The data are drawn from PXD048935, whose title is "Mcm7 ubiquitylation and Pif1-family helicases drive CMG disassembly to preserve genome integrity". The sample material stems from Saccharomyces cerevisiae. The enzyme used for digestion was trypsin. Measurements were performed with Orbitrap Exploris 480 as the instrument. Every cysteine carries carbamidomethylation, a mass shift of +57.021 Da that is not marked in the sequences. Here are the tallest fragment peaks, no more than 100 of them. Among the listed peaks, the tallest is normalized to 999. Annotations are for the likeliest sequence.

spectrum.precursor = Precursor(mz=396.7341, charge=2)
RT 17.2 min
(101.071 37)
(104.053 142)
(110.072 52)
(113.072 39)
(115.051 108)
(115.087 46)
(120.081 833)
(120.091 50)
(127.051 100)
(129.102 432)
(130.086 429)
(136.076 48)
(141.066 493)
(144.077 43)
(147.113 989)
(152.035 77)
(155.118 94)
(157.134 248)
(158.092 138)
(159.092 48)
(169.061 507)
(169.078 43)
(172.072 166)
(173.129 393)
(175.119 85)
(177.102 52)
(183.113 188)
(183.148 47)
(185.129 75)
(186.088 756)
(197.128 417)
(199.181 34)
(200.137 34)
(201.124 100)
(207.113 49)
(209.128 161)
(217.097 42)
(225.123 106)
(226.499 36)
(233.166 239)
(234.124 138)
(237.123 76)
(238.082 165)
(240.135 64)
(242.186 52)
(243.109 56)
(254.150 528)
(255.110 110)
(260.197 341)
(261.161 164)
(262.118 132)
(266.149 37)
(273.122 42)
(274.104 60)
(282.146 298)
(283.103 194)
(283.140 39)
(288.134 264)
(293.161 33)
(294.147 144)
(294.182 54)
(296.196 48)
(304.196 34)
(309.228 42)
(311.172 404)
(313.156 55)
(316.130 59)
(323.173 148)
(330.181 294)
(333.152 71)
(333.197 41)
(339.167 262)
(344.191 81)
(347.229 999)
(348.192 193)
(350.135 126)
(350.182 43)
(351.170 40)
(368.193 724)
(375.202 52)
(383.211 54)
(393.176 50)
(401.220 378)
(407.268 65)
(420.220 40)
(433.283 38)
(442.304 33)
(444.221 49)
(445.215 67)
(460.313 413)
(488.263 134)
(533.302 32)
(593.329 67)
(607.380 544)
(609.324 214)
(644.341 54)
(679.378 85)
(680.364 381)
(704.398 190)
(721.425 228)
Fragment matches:
immonium F	120.08
y1-H2O	129.10
y1-NH3	130.09
y1	147.11
a2	158.09
b2-NH3	169.06
b2	186.09
y2-H2O	242.19
y2	260.20
y5++	304.20
b3-NH3	316.13
internal FIS-H2O	330.18
b3	333.15
y3	347.23
internal FIS	348.19
internal NFI	375.20
y4-H2O	442.30
y4	460.31
y5	607.38
y6-NH3	704.40
y6	721.43
Top hit: ANFISIK (0.99)
Mods: none | Intensity explained: 43% | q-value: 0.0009 | Source protein: Ribosome biogenesis ATPase RIX7 (RIX7, Q07844) | Residues: 593-599 | Observed mass: 791.454 Da